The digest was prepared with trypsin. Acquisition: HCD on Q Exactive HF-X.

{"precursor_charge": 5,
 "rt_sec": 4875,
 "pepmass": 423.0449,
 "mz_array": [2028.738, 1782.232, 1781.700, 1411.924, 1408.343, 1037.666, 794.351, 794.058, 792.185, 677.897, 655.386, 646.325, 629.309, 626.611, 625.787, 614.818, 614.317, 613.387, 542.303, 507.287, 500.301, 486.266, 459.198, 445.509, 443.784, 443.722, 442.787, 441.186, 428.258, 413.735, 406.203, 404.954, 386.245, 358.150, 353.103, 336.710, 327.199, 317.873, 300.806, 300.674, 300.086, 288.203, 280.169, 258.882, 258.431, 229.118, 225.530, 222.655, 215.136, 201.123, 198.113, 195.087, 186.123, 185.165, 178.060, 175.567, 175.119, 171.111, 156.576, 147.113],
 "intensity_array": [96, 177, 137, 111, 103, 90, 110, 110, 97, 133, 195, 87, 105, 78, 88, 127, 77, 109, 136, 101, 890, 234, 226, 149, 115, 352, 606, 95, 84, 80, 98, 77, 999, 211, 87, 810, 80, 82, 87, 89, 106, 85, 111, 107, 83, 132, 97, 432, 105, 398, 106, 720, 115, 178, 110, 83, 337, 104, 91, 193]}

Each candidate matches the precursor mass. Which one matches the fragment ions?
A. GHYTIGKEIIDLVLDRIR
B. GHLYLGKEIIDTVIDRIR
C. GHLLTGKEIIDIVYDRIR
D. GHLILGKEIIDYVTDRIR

A, GHYTIGKEIIDLVLDRIR.

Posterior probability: 0.99
Matched peaks: 171.111 int IG, 175.119 y1, 186.123 int GK, 195.087 b2, 201.123 int ID-CO, 222.655 y3^2, 229.118 int ID, 280.169 y4^2, 288.203 y2, 336.710 y5^2, 358.150 b3, 386.245 y6^2, 441.186 b4-H2O, 442.787 y7^2, 443.722 b8^2, 459.198 b4, 500.301 y8^2, 542.303 y4-NH3, 613.387 y10^2, 614.317 b11^2, 629.309 b6, 655.386 y5-NH3